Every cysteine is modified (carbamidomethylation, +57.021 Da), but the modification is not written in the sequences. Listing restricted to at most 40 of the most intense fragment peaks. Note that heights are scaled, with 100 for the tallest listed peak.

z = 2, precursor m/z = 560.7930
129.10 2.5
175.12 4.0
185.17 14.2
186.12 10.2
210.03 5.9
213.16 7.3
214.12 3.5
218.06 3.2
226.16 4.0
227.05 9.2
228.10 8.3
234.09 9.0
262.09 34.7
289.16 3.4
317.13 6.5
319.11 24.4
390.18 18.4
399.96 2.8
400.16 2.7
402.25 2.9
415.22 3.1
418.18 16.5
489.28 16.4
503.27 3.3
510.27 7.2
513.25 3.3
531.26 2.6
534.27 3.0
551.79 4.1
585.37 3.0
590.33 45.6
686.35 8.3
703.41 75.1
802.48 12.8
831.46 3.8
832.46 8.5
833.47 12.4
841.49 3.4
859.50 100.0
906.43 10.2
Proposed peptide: TCGVLTSINR (99%)
PTMs: only the fixed ones; Calculated monoisotopic mass: 1119.5706 Da; Bond coverage: 9 of 9; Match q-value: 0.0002; Protein: S-adenosylmethionine synthase (metK, Q3ZZN7); Location: 96-105; Species: Dehalococcoides mccartyi; Precursor neutral mass: 1119.571 Da; Order taken from the database: none
Ions assigned: y1+ 175.12; int VL-CO 185.17; int VL 213.16; int CG 218.06; a2+ 234.09; b2+ 262.09; y2+ 289.16; int CGV 317.13; b3+ 319.11; a4+ 390.18; b4-H2O+ 400.16; y3+ 402.25; b4+ 418.18; y4+ 489.28; a5+ 503.27; y9++ 510.27; b5-H2O+ 513.25; b5+ 531.26; p-H2O++ 551.79; y5+ 590.33; y6+ 703.41; y7+ 802.48; y8-H2O+ 841.49; y8+ 859.50

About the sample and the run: The material is from Dehalococcoides mccartyi CBDB1. Experimental condition: strain: CBDB1; material: cells; medium: carbonate-buffered synthetic medium with acetate, hydrogen and 1,2,3-trichlorobenzene. For digestion, trypsin was used.